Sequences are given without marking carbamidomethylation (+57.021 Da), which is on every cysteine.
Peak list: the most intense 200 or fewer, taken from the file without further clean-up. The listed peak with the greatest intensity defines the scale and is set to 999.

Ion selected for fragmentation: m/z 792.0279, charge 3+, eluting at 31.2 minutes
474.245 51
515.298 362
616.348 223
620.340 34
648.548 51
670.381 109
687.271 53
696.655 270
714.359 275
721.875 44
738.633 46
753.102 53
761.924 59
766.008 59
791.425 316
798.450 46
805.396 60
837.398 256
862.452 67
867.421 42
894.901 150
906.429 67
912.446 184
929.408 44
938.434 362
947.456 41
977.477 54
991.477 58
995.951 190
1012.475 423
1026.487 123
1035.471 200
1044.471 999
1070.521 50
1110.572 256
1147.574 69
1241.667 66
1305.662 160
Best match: ATNPDSN[Deamidated]GSSHGTGLDM[Oxidation]VTPVSGR
Conf.: 85%
Modified residues: deamidation on N7 and oxidation on M17; Precursor mass error: +4.9 ppm; Share of listed intensity explained: 66%
Fragment ions:
515.298,y5
616.348,y6
696.655,y21³⁺
798.450,y8-CH4SO
837.398,y17²⁺
862.452,y8
894.901,y18²⁺
906.429,y19-CH4SO²⁺
929.408,y19-H2O²⁺
938.434,y19²⁺
977.477,y9
995.951,y20²⁺
1012.475,y21-CH4SO²⁺
1035.471,y21-H2O²⁺
1044.471,y21²⁺
1147.574,y11
1305.662,y13

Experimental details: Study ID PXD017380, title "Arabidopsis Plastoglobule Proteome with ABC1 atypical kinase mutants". The sample analysed here came from Arabidopsis thaliana. The sample: strain: Col-0; time: 2.5 weeks growth; medium: soil, 16 hour photoperiod. The protease used was trypsin. Mass spectrometer: Q Exactive.